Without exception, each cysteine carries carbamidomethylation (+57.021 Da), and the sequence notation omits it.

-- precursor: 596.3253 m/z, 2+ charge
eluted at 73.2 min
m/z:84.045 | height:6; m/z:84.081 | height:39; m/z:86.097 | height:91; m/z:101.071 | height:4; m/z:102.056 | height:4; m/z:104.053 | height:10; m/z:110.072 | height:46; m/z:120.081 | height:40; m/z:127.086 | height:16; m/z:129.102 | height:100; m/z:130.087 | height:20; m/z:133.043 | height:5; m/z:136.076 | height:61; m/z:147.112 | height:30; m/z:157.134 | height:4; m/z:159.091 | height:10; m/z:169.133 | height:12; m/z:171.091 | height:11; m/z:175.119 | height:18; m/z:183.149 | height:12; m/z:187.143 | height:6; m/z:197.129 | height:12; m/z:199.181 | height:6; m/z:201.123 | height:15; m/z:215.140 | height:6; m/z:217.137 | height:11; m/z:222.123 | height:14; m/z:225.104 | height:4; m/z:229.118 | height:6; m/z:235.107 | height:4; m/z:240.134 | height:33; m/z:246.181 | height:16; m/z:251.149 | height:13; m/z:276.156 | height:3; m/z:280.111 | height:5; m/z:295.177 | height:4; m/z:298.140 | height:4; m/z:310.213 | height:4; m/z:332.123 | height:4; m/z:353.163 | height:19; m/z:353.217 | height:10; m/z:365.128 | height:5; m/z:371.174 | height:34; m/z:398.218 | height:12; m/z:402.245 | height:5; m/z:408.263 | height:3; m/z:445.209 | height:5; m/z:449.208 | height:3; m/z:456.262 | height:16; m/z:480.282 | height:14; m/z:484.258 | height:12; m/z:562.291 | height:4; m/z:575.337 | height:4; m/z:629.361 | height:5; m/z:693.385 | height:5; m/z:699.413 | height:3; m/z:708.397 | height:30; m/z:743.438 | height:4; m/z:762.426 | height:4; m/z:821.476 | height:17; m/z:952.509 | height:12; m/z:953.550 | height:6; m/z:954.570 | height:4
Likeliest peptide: [Gln->pyro-Glu]-QKMILDSFVK
Certainty: 99%
Modified residues: cyclisation to pyroglutamate on the N-terminus | Chemical formula: C55H90N12O15S | Precursor mass error: -0.7 ppm | Cleavages seen: 6 of 9 | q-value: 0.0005 | Source protein: Alpha-2-macroglobulin (DPMN_107739, A0A9D4K7I7) | Taxon: Dreissena polymorpha | Neutral mass: 1190.636 Da
Interpreted peaks:
| m/z | ion |
|---|---|
| 147.11 | y1 |
| 246.18 | y2 |
| 480.28 | y4 |
| 708.40 | y6 |
| 821.48 | y7 |
| 952.51 | y8 |
| 240.13 | b2 |
| 371.17 | b3 |
| 484.26 | b4 |
| 129.10 | y1-18 |
| 130.09 | y1-17 |
| 222.12 | b2-18 |
| 353.16 | b3-18 |
| 84.05 | a1 |
| 456.26 | a4 |
| 201.12 | internal-LD-28 |
| 229.12 | internal-LD |
| 235.11 | internal-SF |
| 84.08 | Imm-K-17 |
| 86.10 | Imm-L/I |
| 101.07 | Imm-Q |
| 104.05 | Imm-M |
| 120.08 | Imm-F |

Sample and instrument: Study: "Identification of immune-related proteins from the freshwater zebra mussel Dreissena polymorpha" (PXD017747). Biological source: Dreissena polymorpha. Digestion of the proteins employed trypsin. The mass spectrometer used for acquisition was Q Exactive HF.